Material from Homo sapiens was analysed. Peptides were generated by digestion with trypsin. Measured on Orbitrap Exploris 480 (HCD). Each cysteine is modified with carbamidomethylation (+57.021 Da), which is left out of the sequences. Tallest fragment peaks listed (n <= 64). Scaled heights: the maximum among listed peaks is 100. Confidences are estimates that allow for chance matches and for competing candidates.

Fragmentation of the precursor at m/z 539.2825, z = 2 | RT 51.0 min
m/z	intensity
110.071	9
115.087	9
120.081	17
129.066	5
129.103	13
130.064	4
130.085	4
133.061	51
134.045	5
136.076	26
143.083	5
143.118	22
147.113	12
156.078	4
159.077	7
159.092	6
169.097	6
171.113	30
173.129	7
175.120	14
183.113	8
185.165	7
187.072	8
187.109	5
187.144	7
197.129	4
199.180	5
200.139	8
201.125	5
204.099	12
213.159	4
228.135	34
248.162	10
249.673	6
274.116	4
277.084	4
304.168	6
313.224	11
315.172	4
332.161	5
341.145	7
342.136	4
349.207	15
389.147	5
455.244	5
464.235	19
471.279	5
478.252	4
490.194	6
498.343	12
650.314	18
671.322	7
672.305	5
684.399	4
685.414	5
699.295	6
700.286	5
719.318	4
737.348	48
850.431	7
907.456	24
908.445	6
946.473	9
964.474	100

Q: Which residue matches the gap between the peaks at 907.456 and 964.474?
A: Peak-to-peak difference 57.018; matches glycine (G), residue mass 57.021.

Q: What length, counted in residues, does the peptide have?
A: 10 residues in total.

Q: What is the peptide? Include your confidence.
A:
  IGGLSWDTTK 0.99

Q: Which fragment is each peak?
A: 129.10 -> y1-H2O | 130.09 -> y1-NH3 | 143.12 -> a2 | 147.11 -> y1 | 159.09 -> immonium W | 171.11 -> b2 | 173.13 -> LS-CO internal | 183.11 -> LS-H2O internal | 200.14 -> a3 | 201.13 -> LS internal | 228.14 -> b3 | 248.16 -> y2 | 274.12 -> SW internal | 349.21 -> y3 | 389.15 -> SWD internal | 464.24 -> y4 | 490.19 -> SWDT internal | 650.31 -> y5 | 737.35 -> y6 | 850.43 -> y7 | 907.46 -> y8 | 964.47 -> y9

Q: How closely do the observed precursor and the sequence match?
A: The computed m/z is 539.2824; the error is therefore +0.2 ppm.